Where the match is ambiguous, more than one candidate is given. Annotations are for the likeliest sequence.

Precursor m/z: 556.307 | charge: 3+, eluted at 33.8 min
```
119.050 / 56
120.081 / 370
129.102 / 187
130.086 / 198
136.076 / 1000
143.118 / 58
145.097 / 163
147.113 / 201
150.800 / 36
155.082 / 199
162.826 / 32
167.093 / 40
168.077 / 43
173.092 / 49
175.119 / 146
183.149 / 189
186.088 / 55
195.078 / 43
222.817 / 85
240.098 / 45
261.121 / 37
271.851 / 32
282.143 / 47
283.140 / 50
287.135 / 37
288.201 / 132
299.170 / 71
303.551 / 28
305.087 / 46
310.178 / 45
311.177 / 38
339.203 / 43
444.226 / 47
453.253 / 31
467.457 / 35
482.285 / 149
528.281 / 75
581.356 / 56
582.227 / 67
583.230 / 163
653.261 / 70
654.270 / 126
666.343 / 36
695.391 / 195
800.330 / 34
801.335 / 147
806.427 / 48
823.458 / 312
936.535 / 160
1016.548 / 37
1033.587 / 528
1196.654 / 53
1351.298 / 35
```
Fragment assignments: 136.08 [Y immonium] | 145.10 [a2] | 155.08 [b2-H2O] | 173.09 [b2] | 175.12 [y1] | 186.09 [int QG] | 261.12 [int YP] | 283.14 [b3-H2O] | 287.14 [int TQG] | 288.20 [y2] | 299.17 [int QGI] | 339.20 [int PLQ] | 453.25 [b5-H2O] | 482.29 [y3] | 581.36 [y4] | 695.39 [y5] | 806.43 [y6-NH3] | 823.46 [y6] | 936.54 [y7] | 1016.55 [y8-NH3] | 1033.59 [y8] | 1196.65 [y9]
Top hit: ATQGIYPLQNVH[Carbamidomethyl]IR
Certainty: probable, 90%
Calculated monoisotopic mass: 1665.8951 Da | Backbone bonds with an ion: 10 of 13 | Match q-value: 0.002 | Protein: Small ribosomal subunit protein eS1 (RPS1, A0A8S8ZXF1) | Neutral mass: 1665.899 Da | Order taken from the database: A1-T2, Q3-I5

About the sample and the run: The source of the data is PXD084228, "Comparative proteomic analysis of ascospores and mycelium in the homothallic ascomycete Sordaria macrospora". Sample: Sordaria macrospora. Sample conditions: genotype: wild type; medium: SWG medium. The peptides result from digestion with trypsin. Instrument: Q Exactive HF; fragmentation: HCD.